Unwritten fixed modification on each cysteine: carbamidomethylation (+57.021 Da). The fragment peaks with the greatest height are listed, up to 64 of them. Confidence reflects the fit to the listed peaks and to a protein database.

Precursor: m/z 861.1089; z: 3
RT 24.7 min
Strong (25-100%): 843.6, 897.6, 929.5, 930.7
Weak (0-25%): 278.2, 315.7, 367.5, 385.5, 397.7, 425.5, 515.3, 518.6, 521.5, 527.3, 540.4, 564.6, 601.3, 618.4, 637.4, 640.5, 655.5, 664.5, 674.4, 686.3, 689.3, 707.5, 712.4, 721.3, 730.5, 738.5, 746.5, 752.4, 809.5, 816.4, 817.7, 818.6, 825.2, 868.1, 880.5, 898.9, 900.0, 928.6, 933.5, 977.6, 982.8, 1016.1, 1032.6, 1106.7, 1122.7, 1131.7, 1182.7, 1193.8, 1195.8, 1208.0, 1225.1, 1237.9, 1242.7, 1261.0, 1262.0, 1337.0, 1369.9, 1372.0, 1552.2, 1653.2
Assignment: (pyro)-QLVTNKTEPGAAGAETTPDLATDVAK
Posterior probability: 90%
Chemical formula: C110H181N29O42 | Theoretical neutral mass: 2580.2919 Da | Mass error: +5.0 ppm | Explained intensity: 34% | Species: Streptomyces lividans | Observed mass: 2580.305 Da
Annotated peaks: b4 (425.5), b5-H2O (521.5), y15^2 (730.5), b8-NH3 (880.5), b8 (897.6), y9 (929.5), b9-NH3 (977.6), b21-H2O^2 (1016.1), b11 (1122.7), y11 (1131.7), b24^2 (1182.7), b12 (1193.8), y12-H2O (1242.7), y12 (1261.0)

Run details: Sample: Streptomyces lividans TK24. Culture supernatant filtered, proteins precipitated with TCA/acetone; in-solution digestion (MM, MMCAS) or in-gel digestion (NB, Ph); peptides analysed on Orbitrap Q Exactive / LTQ Orbitrap Velos. Recorded for this sample: strain: TK24; material: culture supernatant (secretome); medium: minimal medium; time: late-log exponential phase; method: in-solution digestion. The peptides result from digestion with trypsin. Fragmentation used: CID. Fragments were measured at unit resolution, so match them within 0.5 m/z.